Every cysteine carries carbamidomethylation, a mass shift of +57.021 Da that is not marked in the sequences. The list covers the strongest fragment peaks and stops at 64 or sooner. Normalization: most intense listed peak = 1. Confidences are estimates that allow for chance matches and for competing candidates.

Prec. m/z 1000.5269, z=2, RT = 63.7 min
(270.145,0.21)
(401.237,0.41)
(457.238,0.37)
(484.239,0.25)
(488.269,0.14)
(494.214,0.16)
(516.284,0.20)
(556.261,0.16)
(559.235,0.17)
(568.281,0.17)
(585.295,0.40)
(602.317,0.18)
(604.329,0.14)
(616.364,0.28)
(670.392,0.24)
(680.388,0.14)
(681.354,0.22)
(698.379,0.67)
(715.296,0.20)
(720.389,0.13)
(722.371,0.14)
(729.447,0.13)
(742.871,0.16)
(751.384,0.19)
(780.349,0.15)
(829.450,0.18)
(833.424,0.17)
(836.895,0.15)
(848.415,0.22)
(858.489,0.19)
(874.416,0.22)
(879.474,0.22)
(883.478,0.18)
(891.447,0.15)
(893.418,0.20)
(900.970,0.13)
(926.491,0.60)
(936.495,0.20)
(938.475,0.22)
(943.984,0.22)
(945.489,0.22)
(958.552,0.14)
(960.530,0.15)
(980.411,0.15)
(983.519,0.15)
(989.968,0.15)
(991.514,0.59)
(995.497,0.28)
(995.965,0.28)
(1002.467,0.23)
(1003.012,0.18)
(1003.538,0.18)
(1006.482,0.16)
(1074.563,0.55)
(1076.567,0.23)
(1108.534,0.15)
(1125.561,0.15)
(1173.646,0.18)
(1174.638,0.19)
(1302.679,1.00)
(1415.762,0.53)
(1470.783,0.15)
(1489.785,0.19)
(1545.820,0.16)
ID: LSQQQIEVSEEIQDLLK
Probability: 99%
Modified residues: none
Formula: C86H146N22O32
Calculated mass: 1999.0474 Da
Mass error: -4.0 ppm
Cleavages seen: 8 of 16
Neutral mass: 1999.039 Da
Peak annotations:
457.238 b4
585.295 b5
616.364 y5
681.354 b6-NH3
698.379 b6
729.447 y6
858.489 y7
926.491 b8
943.984 y16++
991.514 prec-H2O++
1074.563 y9
1302.679 y11
1415.762 y12

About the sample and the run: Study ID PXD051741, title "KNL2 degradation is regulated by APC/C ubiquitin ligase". The material is from Arabidopsis thaliana. Recorded for this sample: extract: IgG bead affinity purification, in-gel tryptic digest. Cleaved with trypsin. The peptides were measured on maXis.